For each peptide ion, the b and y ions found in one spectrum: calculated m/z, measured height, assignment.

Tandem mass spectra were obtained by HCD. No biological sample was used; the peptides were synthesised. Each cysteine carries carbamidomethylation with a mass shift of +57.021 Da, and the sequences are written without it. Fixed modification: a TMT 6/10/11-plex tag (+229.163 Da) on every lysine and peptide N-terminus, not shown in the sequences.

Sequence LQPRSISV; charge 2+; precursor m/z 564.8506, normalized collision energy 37
- (118.086 12) y(1)
- (205.118 50) y(2)
- (343.254 42) b(1)
- (362.737 41) b(4)^2
- (406.253 28) b(5)^2
- (462.795 18) b(6)^2
- (471.313 100) b(2)
- (506.311 41) b(7)^2
- (658.388 39) y(6)
- (786.447 26) y(7)

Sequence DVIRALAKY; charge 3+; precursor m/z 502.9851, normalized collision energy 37
- (182.081 7) y(1)
- (345.197 47) b(1)
- (357.229 41) b(4)^2
- (392.748 7) b(5)^2
- (444.266 86) b(2)
- (475.803 6) y(6)^2
- (484.808 8) b(7)^2
- (532.345 10) y(7)^2
- (539.339 67) y(2)
- (557.350 42) b(3)
- (581.879 89) y(8)^2
- (610.376 100) y(3)
- (713.451 4) b(4)
- (723.460 43) y(4)
- (794.497 53) y(5)
- (968.609 10) b(7)

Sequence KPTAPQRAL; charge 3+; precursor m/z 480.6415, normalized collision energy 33
- (132.102 8) y(1)
- (203.139 8) y(2)
- (292.679 3) y(5)^2
- (294.218 100) b(1)^2
- (342.744 4) b(2)^2
- (359.240 4) y(3)
- (393.268 16) b(3)^2
- (427.248 8) y(8)^2
- (428.786 69) b(4)^2
- (477.313 2) b(5)^2
- (541.342 22) b(6)^2
- (584.352 25) y(5)
- (587.428 14) b(1)
- (655.389 12) y(6)
- (756.436 7) y(7)
- (853.489 62) y(8)

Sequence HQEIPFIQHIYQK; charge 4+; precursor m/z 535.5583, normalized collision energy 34
- (248.147 29) b(2)^2
- (312.669 100) b(3)^2
- (367.229 25) b(1)
- (369.211 25) b(4)^2
- (376.276 20) y(1)
- (459.274 8) y(5)^2
- (468.273 19) y(9)^3
- (495.288 11) b(2)
- (504.334 17) y(2)
- (523.303 7) y(6)^2
- (579.845 12) y(7)^2
- (624.330 70) b(3)
- (653.379 13) y(8)^2
- (667.398 52) y(3)
- (701.906 86) y(9)^2
- (737.414 22) b(4)
- (758.448 3) y(10)^2
- (780.482 16) y(4)
- (917.541 16) y(5)
- (1045.599 5) y(6)

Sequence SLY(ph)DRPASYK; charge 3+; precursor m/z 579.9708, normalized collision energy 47
- (270.173 1) y(2)^2
- (317.202 100) b(1)
- (376.276 91) y(1)
- (397.734 5) y(5)^2
- (430.286 75) b(2)
- (472.726 8) b(5)^2
- (475.785 28) y(6)^2
- (521.252 2) b(6)^2
- (533.298 3) y(7)^2
- (539.339 34) y(2)
- (556.771 2) b(7)^2
- (600.287 2) b(8)^2
- (626.371 50) y(3)
- (654.813 2) y(8)^2
- (673.316 24) b(3)
- (681.818 2) b(9)^2
- (697.408 27) y(4)
- (711.355 2) y(9)^2
- (788.343 34) b(4)
- (794.461 48) y(5)

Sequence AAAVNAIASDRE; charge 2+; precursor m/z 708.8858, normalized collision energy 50
- (148.060 3) y(1)
- (301.207 62) b(1)
- (304.162 55) y(2)
- (372.244 71) b(2)
- (419.188 4) y(3)
- (443.282 100) b(3)
- (506.221 5) y(4)
- (542.350 53) b(4)
- (577.258 6) y(5)
- (656.393 69) b(5)
- (690.342 2) y(6)
- (727.430 25) b(6)
- (761.379 4) y(7)
- (840.514 2) b(7)
- (875.422 2) y(8)
- (974.490 1) y(9)
- (1116.564 3) y(11)